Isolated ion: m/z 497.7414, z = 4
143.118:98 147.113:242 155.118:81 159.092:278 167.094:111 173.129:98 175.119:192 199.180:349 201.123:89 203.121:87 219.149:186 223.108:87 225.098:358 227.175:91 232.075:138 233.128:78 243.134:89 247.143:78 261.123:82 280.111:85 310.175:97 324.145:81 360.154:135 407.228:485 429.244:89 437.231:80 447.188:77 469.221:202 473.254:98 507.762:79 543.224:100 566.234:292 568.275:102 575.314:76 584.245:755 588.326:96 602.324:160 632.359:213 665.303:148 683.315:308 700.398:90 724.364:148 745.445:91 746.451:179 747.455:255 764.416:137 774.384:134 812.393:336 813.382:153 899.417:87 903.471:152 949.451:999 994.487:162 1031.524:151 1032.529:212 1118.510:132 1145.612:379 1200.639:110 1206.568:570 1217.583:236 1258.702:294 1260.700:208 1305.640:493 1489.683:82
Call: HSPFDVVAWHGNYAPYK
Conf.: 0.99
Alternative assignments: n/a
Modifications: none; Matched intensity: 51%; Residues whose order the peaks leave open: H1-S2, P3-F4, G11-A14
Peaks accounted for:
143.118 98 ?
147.113 242 y1
155.118 81 ?
159.092 278 immonium W
167.094 111 ?
173.129 98 ?
175.119 192 ?
199.180 349 ?
201.123 89 ?
203.121 87 ?
219.149 186 ?
223.108 87 ?
225.098 358 b2
227.175 91 ?
232.075 138 ?
233.128 78 PY-CO internal
243.134 89 ?
247.143 78 ?
261.123 82 PY internal
280.111 85 ?
310.175 97 y2
324.145 81 WH internal
360.154 135 PFD internal
407.228 485 y3
429.244 89 ?
437.231 80 ?
447.188 77 SPFD internal
469.221 202 b4
473.254 98 ?
507.762 79 ?
543.224 100 ?
566.234 292 b5-H2O
568.275 102 y9^2+
575.314 76 ?
584.245 755 b5
588.326 96 ?
602.324 160 ?
632.359 213 ?
665.303 148 b6-H2O
683.315 308 b6
700.398 90 ?
724.364 148 ?
745.445 91 ?
746.451 179 ?
747.455 255 ?
764.416 137 ?
774.384 134 ?
812.393 336 y7
813.382 153 ?
899.417 87 ?
903.471 152 ?
949.451 999 y8
994.487 162 ?
1031.524 151 ?
1032.529 212 ?
1118.510 132 y9-NH3
1145.612 379 ?
1200.639 110 ?
1206.568 570 y10
1217.583 236 ?
1258.702 294 ?
1260.700 208 ?
1305.640 493 y11
1489.683 82 ?

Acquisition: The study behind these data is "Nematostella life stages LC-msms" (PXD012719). The sample is from Nematostella vectensis. For digestion, trypsin was used. Note that the instrument was Q Exactive. Where isotope peaks gave a fragment's charge, it was converted to its singly charged m/z.